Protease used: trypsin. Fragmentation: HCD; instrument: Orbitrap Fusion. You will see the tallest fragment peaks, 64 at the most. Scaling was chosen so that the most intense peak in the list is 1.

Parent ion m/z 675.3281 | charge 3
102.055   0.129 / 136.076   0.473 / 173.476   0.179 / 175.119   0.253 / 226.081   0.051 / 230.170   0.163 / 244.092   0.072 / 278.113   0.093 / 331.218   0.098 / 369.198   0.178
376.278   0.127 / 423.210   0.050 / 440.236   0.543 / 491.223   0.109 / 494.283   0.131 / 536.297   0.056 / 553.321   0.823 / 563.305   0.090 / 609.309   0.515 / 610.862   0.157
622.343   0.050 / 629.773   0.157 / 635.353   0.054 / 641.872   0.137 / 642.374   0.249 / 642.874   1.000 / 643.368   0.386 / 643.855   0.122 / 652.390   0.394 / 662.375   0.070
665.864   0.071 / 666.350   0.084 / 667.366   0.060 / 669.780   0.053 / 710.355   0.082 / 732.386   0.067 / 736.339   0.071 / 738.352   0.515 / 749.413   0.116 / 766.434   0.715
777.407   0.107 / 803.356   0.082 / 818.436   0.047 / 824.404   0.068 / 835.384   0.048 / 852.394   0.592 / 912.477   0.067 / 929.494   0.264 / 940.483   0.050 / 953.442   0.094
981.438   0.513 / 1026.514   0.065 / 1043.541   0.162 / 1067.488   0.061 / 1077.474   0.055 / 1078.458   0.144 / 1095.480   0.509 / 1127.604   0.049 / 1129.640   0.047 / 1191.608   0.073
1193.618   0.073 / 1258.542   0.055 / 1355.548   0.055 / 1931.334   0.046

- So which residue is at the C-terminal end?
  Arginine, R.

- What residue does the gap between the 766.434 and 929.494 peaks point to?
  Delta = 163.060; match: tyrosine (Y) (residue mass 163.063).

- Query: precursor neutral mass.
  Evaluating 3 × (m/z − 1.00728) gives 2022.962 Da.

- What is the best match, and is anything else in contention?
  (tmt)-TYDENENYNVIAGHR [very strong, 99%]

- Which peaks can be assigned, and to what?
  102.055 imm E; 136.076 imm Y; 175.119 y1; 226.081 EN-H2O internal; 230.170 tag ion; 244.092 EN internal; 278.113 NY internal; 331.218 b1; 369.198 y3; 423.210 y4-NH3; 440.236 y4; 491.223 NYNV internal; 494.283 b2; 536.297 y5-NH3; 553.321 y5; 609.309 b3; 652.390 y6; 710.355 a4; 738.352 b4; 749.413 y7-NH3; 766.434 y7; 824.404 a5; 852.394 b5; 912.477 y8-NH3; 929.494 y8; 953.442 a6; 981.438 b6; 1026.514 y9-NH3; 1043.541 y9; 1067.488 a7; 1077.474 b7-H2O; 1078.458 b7-NH3; 1095.480 b7; 1258.542 b8